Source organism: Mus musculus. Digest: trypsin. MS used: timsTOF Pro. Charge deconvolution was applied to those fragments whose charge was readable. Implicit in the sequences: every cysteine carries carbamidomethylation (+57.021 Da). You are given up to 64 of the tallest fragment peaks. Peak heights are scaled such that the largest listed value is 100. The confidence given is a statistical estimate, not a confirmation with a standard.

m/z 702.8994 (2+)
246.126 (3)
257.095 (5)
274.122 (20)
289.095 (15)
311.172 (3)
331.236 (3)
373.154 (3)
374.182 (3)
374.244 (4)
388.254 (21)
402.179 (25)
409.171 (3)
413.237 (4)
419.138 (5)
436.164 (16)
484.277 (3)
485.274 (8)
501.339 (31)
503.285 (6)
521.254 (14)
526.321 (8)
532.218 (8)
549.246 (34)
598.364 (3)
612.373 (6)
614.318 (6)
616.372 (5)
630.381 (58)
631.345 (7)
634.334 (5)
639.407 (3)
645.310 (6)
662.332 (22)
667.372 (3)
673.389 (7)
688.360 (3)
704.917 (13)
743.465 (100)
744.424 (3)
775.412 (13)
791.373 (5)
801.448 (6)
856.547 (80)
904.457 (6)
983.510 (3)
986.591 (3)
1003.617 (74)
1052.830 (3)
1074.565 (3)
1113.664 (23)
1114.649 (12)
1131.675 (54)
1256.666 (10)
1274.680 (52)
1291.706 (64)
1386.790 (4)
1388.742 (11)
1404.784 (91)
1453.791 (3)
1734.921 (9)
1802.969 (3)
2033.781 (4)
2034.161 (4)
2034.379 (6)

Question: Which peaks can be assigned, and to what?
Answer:
m/z 246.13: a2
m/z 274.12: b2
m/z 289.10: internal CQ
m/z 331.24: y3
m/z 374.18: a3
m/z 374.24: internal FLI
m/z 388.25: y4
m/z 402.18: b3
m/z 413.24: internal IEIG
m/z 436.16: internal CQF
m/z 501.34: y5
m/z 503.29: internal FLIE
m/z 521.25: a4
m/z 532.22: b4-NH3
m/z 549.25: b4
m/z 612.37: y6-H2O
m/z 630.38: y6
m/z 634.33: a5
m/z 645.31: b5-NH3
m/z 662.33: b5
m/z 743.47: y7
m/z 775.41: b6
m/z 856.55: y8
m/z 904.46: b7
m/z 986.59: y9-NH3
m/z 1003.62: y9
m/z 1074.57: b9
m/z 1113.66: y10-H2O
m/z 1114.65: y10-NH3
m/z 1131.68: y10
m/z 1274.68: y11-NH3
m/z 1291.71: y11
m/z 1404.78: p

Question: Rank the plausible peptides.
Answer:
1) ICQFLIEIGLAK [very high]